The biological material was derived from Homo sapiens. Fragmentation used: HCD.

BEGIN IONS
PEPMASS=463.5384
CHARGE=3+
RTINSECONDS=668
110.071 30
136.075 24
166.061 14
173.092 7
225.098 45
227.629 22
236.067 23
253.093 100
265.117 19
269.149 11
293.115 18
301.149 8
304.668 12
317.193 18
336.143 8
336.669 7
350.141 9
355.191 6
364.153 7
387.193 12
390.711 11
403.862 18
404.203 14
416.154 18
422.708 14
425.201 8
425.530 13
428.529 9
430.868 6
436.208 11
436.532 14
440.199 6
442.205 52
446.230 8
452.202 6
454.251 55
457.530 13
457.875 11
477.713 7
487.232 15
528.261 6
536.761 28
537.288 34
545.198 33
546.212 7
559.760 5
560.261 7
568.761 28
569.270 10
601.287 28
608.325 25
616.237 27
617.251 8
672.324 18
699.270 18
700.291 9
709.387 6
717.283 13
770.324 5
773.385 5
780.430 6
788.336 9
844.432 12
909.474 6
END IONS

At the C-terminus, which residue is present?
Residue: alanine (A).

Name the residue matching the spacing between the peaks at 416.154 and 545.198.
With a residue mass of 129.043, glutamate (E) matches the gap of 129.044.

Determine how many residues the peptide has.
Its length is 12 residues.

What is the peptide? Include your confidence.
DHYEATAM[Oxidation]HRAA
Estimated confidence: 99%

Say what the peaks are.
| m/z | ion |
|---|---|
| 317.19 | y3 |
| 454.25 | y4 |
| 227.63 | y4^2+ |
| 601.29 | y5 |
| 301.15 | y5^2+ |
| 672.32 | y6 |
| 336.67 | y6^2+ |
| 387.19 | y7^2+ |
| 422.71 | y8^2+ |
| 487.23 | y9^2+ |
| 568.76 | y10^2+ |
| 253.09 | b2 |
| 416.15 | b3 |
| 545.20 | b4 |
| 616.24 | b5 |
| 717.28 | b6 |
| 537.29 | y5-CH4SO |
| 269.15 | y5-CH4SO^2+ |
| 608.33 | y6-CH4SO |
| 304.67 | y6-CH4SO^2+ |
| 355.19 | y7-CH4SO^2+ |
| 390.71 | y8-CH4SO^2+ |
| 536.76 | y10-CH4SO^2+ |
| 559.76 | y10-H2O^2+ |
| 699.27 | b6-H2O |
| 350.14 | b6-H2O^2+ |
| 225.10 | a2 |
| 442.21 | parent-CH4SO^3+ |
| 457.53 | parent-H2O^3+ |
| 173.09 | internal AT |
| 265.12 | internal YE-CO |
| 293.12 | internal YE |
| 364.15 | internal YEA |
| 110.07 | imm(H) |
| 136.08 | imm(Y) |
| 560.26 | y10-H2O^2+ 13C |

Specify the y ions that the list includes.
y3, y4, y5, y6, y7, y8, y9 and y10.